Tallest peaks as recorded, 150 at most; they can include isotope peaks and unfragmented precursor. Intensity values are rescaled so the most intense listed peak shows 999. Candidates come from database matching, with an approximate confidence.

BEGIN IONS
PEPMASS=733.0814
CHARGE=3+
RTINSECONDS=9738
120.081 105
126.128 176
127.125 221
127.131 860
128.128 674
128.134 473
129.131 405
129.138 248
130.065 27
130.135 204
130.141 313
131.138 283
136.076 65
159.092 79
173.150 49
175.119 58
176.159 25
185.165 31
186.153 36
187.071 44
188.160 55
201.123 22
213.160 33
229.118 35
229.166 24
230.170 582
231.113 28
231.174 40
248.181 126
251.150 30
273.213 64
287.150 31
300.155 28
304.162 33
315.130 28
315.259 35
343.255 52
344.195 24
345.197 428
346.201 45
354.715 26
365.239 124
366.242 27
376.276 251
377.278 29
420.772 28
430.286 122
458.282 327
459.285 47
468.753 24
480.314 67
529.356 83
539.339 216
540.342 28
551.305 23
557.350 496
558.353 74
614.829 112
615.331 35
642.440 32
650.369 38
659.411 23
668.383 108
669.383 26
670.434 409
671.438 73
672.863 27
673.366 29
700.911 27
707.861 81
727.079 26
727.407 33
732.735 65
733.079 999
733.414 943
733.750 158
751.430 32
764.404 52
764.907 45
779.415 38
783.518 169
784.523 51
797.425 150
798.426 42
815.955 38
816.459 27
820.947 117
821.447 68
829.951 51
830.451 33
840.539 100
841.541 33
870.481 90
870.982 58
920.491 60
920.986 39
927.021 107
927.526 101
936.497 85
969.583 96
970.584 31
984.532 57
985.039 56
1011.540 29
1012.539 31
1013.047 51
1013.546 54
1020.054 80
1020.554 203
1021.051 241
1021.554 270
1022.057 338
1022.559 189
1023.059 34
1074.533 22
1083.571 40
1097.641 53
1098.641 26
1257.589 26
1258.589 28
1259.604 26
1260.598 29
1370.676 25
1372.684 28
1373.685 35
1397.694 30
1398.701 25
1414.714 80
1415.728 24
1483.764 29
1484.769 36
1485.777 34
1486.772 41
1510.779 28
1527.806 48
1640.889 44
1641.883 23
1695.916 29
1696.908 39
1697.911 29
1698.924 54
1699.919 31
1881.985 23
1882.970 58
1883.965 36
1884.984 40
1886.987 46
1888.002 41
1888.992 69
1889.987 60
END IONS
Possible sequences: {"(+229.16)-DLVLLGEQFREEYK(+229.16)": "almost certain, 99%"}
PTMs: a TMT 6/10/11-plex tag on the N-terminus and a TMT 6/10/11-plex tag on K14; Calculated mass: 2196.2196 Da; Precursor mass error: +1.3 ppm; Explained intensity: 75%; Backbone bonds with an ion: 12 of 13; Protein match: Guanylate cyclase soluble subunit beta-1 (GUCY1B1, Q02153); Protein positions: 351-364; Protein's organism: Homo sapiens
Fragment matches: 120.08 immonium F, 126.13 tag reporter, 127.13 tag reporter, 127.13 tag reporter, 128.13 tag reporter, 128.13 tag reporter, 129.13 tag reporter, 129.14 tag reporter, 130.14 tag reporter, 130.14 tag reporter, 131.14 tag reporter, 136.08 immonium Y, 185.17 int. LV-CO, 187.07 int. GE, 213.16 int. LV, 230.17 intact tag, 231.17 intact tag isotope, 300.16 int. LGE, 315.13 int. GEQ, 345.20 b1+, 346.20 b1+ isotope, 376.28 y1+, 377.28 y1+ isotope, 430.29 a2+, 458.28 b2+, 459.29 b2+ isotope, 468.75 y5-NH3++, 529.36 a3+, 539.34 y2+, 540.34 y2+ isotope, 557.35 b3+, 558.35 b3+ isotope, 614.83 y7++, 615.33 y7++ isotope, 642.44 a4+, 650.37 y3-H2O+, 668.38 y3+, 669.38 y3+ isotope, 670.43 b4+, 671.44 b4+ isotope, 700.91 b10++, 707.86 y9++, 727.08 p-H2O+++, 727.41 p-H2O+++ isotope, 733.08 p+++, 733.41 p+++ isotope, 733.75 p+++ 2nd isotope, 764.40 y10++, 764.91 y10++ isotope, 779.42 y4-H2O+, 783.52 b5+, 784.52 b5+ isotope, 797.43 y4+, 798.43 y4+ isotope, 820.95 y11++, 821.45 y11++ isotope, 829.95 b12++, 830.45 b12++ isotope, 840.54 b6+, 841.54 b6+ isotope, 870.48 y12++, 870.98 y12++ isotope, 927.02 y13++, 927.53 y13++ isotope, 936.50 y5-NH3+, 969.58 b7+, 970.58 b7+ isotope, 1083.57 y6-NH3+, 1097.64 b8+, 1098.64 b8+ isotope, 1397.69 y9-NH3+, 1398.70 y9-NH3+ isotope, 1414.71 y9+, 1415.73 y9+ isotope, 1510.78 y10-NH3+, 1527.81 y10+, 1640.89 y11+, 1641.88 y11+ isotope

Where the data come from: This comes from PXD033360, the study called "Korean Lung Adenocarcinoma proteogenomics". Species sampled: Homo sapiens. Conditions of this sample: material: lung tissue; clinical group: never-smoker lung adenocarcinoma without EGFR or ALK alteration; extract: tryptic peptides, high-pH reversed-phase fraction, global proteome; fraction: 19. Digest: trypsin. For these measurements the instrument was Q Exactive and fragmentation was done by HCD.